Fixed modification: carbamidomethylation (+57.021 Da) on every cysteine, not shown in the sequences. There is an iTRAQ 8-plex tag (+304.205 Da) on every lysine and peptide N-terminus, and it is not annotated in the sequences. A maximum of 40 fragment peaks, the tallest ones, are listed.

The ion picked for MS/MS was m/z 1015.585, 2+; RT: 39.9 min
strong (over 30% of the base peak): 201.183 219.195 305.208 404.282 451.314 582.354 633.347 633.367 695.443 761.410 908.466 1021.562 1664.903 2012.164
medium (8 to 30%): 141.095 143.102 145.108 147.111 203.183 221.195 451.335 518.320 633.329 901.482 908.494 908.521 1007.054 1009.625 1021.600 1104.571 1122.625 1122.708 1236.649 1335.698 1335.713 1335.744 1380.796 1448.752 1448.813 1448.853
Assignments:
| m/z | ion |
|---|---|
| 451.314 | y1 |
| 582.354 | y2 |
| 695.443 | y3 |
| 1122.708 | y7 |
| 404.282 | b1 |
| 518.320 | b2 |
| 633.347 | b3 |
| 761.410 | b4 |
| 908.466 | b5 |
| 1021.562 | b6 |
| 1122.625 | b7 |
| 1236.649 | b8 |
| 1335.713 | b9 |
| 1448.813 | b10 |
| 1380.796 | y9-NH3 |
| 1007.054 | precursor-NH3²⁺ |
Plausible peptides:
- VNDQFLTNVLMK (very strong, 99%)
Modifications: only the fixed ones | Elemental formula: C77[13C]14H152N22[15N]2O25S | Cleavages seen: 11 of 11 | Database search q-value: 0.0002 | Neutral mass: 2029.155 Da | Residues whose order the peaks leave open: none

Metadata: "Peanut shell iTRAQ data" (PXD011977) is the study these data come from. The sample comes from Arachis hypogaea. Sample conditions: run type: fraction series; material: shell; extract: high-pH reversed-phase peptide fraction; itraq channels: mixed treatment conditions. Digestion of the proteins employed trypsin. The peptides were measured on TripleTOF 5600.